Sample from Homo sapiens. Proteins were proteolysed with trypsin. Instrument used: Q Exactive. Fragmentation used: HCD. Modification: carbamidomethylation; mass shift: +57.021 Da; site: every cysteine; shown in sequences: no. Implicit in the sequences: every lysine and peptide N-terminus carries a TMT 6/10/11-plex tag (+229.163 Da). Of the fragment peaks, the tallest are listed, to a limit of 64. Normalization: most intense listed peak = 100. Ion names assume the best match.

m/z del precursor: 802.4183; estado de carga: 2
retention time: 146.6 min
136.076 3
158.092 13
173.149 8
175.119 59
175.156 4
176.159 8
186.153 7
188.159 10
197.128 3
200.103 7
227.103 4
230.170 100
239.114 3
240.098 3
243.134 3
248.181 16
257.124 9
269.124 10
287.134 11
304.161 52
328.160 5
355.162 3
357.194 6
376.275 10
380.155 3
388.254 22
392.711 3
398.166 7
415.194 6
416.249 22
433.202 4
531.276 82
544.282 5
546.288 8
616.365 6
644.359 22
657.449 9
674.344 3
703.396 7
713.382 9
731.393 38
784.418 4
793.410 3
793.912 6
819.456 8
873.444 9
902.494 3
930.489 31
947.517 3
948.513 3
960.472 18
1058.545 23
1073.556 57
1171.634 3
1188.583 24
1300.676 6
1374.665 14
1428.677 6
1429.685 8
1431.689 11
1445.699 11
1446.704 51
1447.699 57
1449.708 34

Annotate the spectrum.
175.119: y1 +R
304.161: y2 +E
433.202: y3 +E
546.288: y4 +I
674.344: y5 +Q
873.444: y7 +AQ
960.472: y8 +S
1073.556: y9 +L
1188.583: y10 +D
416.249: b1 +W
531.276: b2 +D
644.359: b3 +L
731.393: b4 +S
930.489: b6 +AQ
1058.545: b7 +Q
1171.634: b8 +I
1300.676: b9 +E
158.092: y1-NH3
287.134: y2-NH3
415.194: y3-H2O
713.382: b4-H2O
784.418: b5-H2O
388.254: a1
616.365: a3
703.396: a4
902.494: a6
793.410: prec-H2O^2
200.103: internal AQ
243.134: internal IE
257.124: internal QQ
328.160: internal AQQ
230.170: cleaved tag
793.912: prec-H2O^2 13C

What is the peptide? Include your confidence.
WDLSAQQIEER (99%)

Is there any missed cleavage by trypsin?
None present.

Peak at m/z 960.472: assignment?
For m/z 960.472, the assignment is y8: the last 8 residues (SAQQIEER), charge 1+.

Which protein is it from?
Thimet oligopeptidase (THOP1, P52888), residues 26 to 36.